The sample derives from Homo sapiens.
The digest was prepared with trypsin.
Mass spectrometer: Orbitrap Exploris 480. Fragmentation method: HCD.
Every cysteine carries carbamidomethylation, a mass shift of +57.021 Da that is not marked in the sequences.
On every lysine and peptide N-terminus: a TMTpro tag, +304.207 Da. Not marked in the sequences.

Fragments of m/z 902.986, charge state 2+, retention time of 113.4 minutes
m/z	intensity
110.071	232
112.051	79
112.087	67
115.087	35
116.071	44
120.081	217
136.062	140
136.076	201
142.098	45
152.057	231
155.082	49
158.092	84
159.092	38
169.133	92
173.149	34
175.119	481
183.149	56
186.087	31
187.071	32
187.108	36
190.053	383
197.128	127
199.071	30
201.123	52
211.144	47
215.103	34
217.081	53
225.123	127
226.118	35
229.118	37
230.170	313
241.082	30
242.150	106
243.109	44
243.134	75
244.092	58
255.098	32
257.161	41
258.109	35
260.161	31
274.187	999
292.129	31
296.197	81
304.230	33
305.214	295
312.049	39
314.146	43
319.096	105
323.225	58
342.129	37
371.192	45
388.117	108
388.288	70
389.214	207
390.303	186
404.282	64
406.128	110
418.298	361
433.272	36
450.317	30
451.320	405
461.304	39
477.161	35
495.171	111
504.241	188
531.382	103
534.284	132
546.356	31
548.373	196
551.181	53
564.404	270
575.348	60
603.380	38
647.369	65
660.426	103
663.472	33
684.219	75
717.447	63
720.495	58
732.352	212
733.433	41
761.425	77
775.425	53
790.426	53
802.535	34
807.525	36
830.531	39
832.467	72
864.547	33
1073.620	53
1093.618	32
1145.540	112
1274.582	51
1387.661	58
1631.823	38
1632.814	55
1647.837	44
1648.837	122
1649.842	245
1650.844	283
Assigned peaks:
mz,ion
175.119,y1 +R
274.187,y2 +V
389.214,y3 +D
504.241,y4 +D
732.352,y6 +LD
1145.540,y10
1274.582,y11 +E
1387.661,y12 +I
418.298,b1 +I
531.382,b2 +I
660.426,b3 +E
717.447,b4 +G
830.531,b5 +L
1073.620,b7 +QD
158.092,y1-NH3
257.161,y2-NH3
390.303,a1
802.535,a5
112.087,R-NH3 immonium
305.214,whole tag
Candidate: IIEGLQDLDDDVR - secure, 99%
Modified residues: only the fixed ones
Chemical formula: C71[13C]7H130N18[15N]2O28
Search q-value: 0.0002
Taxon: Homo sapiens
Measured neutral mass: 1803.957 Da
Residues the ladder does not order: Q6-D7, L8-D9